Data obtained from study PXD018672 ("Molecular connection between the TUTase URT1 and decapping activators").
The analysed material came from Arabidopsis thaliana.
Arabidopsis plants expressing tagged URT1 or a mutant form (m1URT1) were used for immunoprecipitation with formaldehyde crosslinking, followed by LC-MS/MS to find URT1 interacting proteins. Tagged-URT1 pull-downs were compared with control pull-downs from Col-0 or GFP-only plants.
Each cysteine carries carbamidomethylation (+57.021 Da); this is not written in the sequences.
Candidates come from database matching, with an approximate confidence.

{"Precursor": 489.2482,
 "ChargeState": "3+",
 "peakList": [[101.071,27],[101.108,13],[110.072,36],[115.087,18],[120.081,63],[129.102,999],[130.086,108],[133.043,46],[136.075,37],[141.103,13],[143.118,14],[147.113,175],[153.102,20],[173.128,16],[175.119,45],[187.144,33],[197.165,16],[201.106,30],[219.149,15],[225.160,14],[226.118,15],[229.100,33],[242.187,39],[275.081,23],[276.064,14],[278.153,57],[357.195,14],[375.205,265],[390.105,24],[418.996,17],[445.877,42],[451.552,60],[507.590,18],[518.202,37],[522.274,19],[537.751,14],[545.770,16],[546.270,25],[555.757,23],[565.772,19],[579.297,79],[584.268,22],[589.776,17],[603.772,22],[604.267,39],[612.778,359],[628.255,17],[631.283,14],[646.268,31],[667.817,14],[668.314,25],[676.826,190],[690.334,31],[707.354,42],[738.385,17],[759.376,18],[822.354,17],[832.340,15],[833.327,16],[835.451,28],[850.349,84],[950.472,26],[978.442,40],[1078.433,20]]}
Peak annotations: 147.113 (y1); 278.153 (y2); 375.205 (y3); 522.274 (y4); 579.297 (y5); 707.354 (y6); 835.451 (y7); 950.472 (y8); 555.757 (y9++); 584.268 (y10++); 612.778 (y11++); 676.826 (y12++); 451.552 (y12+++); 242.187 (b2); 631.283 (b6); 759.376 (b7); 546.270 (b10++); 129.102 (y1-H2O); 130.086 (y1-NH3); 357.195 (y3-H2O); 690.334 (y6-NH3); 603.772 (y11-H2O++); 604.267 (y11-NH3++); 667.817 (y12-H2O++); 668.314 (y12-NH3++); 225.160 (b2-NH3); 141.103 (b3-H2O++); 537.751 (b10-NH3++); 201.106 (PM-CO internal); 229.100 (PM internal); 275.081 (GGC internal); 276.064 (CD internal); 390.105 (GGCD internal); 101.071 (imm. Q); 101.108 (imm. K); 120.081 (imm. F); 133.043 (imm. C(cam))
Proposed peptides:
* IKGGCDKQGFPMK	99%
Chemical formula: C63H104N18O18S2 | Theoretical neutral mass: 1464.7217 Da | Precursor error: +0.7 ppm | Precursor neutral mass: 1464.723 Da | Order taken from the database: none